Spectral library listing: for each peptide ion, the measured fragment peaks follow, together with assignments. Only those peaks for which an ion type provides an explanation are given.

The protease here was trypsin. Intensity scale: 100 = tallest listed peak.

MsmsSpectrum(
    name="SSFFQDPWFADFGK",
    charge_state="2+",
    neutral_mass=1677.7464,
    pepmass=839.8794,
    x=[120.081, 204.134, 276.134, 284.139, 304.129, 322.141, 351.203, 391.161, 431.209, 466.231, 537.265, 617.269, 684.336, 870.415, 967.466, 1082.494, 1192.545, 1210.554, 1357.624],
    h=[100, 10, 9, 7, 35, 12, 13, 11, 6, 11, 19, 15, 26, 10, 73, 26, 41, 10, 10],
    ann=["F immonium", "y2", "int FQ", "int PW", "b3-H2O", "b3", "y3", "int FQD", "int PWF", "y4", "y5", "int PWFAD", "y6", "y7", "y8", "y9", "y10-H2O", "y10", "y11"]
)
Confidence: confident

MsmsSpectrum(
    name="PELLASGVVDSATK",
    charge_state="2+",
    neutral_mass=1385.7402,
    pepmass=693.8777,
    x=[129.102, 248.159, 340.187, 406.231, 425.276, 453.274, 521.258, 524.311, 620.327, 719.396, 776.417, 863.447, 916.479, 934.485, 1047.567, 1160.653, 1289.695],
    h=[100, 5, 45, 12, 7, 7, 9, 4, 12, 4, 15, 35, 6, 53, 30, 26, 7],
    ann=["y1-H2O", "y2", "b3", "y4", "a4", "b4", "y5", "b5", "y6", "y7", "y8", "y9", "y10-H2O", "y10", "y11", "y12", "y13"]
)
Confidence: confident